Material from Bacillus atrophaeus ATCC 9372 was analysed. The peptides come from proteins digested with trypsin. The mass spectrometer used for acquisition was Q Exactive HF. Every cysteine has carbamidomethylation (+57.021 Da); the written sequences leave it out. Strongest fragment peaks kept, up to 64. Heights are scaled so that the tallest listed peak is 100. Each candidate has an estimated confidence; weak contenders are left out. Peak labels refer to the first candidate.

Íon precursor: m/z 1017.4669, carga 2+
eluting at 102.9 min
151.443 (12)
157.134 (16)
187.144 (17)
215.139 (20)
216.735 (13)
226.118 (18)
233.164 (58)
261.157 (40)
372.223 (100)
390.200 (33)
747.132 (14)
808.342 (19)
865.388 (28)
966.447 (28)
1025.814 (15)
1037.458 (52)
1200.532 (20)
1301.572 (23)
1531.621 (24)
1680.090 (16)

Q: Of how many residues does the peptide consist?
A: Its length is 18 residues.

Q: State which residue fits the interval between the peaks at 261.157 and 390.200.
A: It works out to 129.043, which fits glutamate (E) (residue mass 129.043).

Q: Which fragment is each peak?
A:
372.22 y(3) +PQK
865.39 y(8)
966.45 y(9) +T
1037.46 y(10) +A
1200.53 y(11) +Y
1301.57 y(12) +T
1531.62 y(14) +DD
261.16 b(2) +FI
390.20 b(3) +E
233.16 a(2)
226.12 internal PQ

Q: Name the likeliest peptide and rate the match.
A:
1. FIELDDTYATGSSMMPQK | very high

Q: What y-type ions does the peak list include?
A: y3, y8, y9, y10, y11, y12 and y14.

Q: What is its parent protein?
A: Argininosuccinate lyase (argH, A0ABM5M037), residues 266 to 283.

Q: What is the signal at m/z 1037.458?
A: The annotation at m/z 1037.458 is y(10), which stands for the last 10 residues (ATGSSMMPQK), charge 1+.